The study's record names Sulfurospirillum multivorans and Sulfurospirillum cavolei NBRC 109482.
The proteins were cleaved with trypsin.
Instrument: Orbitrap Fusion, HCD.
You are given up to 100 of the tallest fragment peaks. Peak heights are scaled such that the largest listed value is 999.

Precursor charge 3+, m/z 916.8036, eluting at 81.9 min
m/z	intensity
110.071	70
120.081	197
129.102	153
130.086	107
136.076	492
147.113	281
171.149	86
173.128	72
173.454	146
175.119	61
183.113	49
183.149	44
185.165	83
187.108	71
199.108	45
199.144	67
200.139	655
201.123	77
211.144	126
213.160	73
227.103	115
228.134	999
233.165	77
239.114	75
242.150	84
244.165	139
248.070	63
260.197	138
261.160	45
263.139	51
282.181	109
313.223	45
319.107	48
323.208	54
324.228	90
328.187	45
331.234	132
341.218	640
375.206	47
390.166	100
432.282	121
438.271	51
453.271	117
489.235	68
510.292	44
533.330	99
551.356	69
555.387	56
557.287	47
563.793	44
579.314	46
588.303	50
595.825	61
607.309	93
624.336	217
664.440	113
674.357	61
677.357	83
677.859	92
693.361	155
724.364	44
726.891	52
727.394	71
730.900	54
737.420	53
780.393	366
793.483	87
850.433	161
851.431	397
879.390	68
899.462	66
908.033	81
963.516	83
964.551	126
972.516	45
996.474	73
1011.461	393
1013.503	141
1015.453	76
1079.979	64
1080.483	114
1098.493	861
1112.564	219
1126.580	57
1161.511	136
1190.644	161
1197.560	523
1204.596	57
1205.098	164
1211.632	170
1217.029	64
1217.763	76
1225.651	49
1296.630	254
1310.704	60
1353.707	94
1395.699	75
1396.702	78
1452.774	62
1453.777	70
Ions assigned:
mz,ion
228.134,b2+
1098.493,y10+
200.139,a2+
341.218,b3+
1197.560,y11+
136.076,immonium Y
851.431,y8+
1011.461,y9+
780.393,y7+
147.113,y1+
1296.630,y12+
624.336,int PLLEGN
1190.644,b11+
693.361,y6+
129.102,y1-H2O+
260.197,y2+
331.234,y3+
211.144,int LP
964.551,b9+
432.282,y4+
453.271,int PLLE
227.103,int PE
1080.483,y10-H2O+
664.440,b6+
130.086,y1-NH3+
390.166,int PEY
533.330,y5+
1353.707,b12+
324.228,int ILP
793.483,b7+
171.149,int VV-CO
1396.702,y13+ 13C
1395.699,y13+
187.108,int VS
1453.777,b13+ 13C
551.356,b5+
489.235,int PEYV
199.144,int VV
248.070,int SC[+57.0215]
1452.774,b13+
1204.596,y22++
323.208,b3-H2O+
263.139,int YV
438.271,b4+
588.303,int PEYVV
319.107,int SC[+57.0215]A
199.108,int PE-CO
313.223,a3+
510.292,int PLLEG
183.149,int LP-CO
Sequence: NILPLLEGNPEYVVVSC[+57.0215]ASC[+57.0215]TTALK
Confidence in the match: secure, 99%
PTMs: carbamidomethylation on C17 and carbamidomethylation on C20
Precursor mass error: +0.6 ppm
Cleavages seen: 21 of 24
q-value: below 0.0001
Protein's organism: Sulfurospirillum multivorans
Neutral mass: 2747.389 Da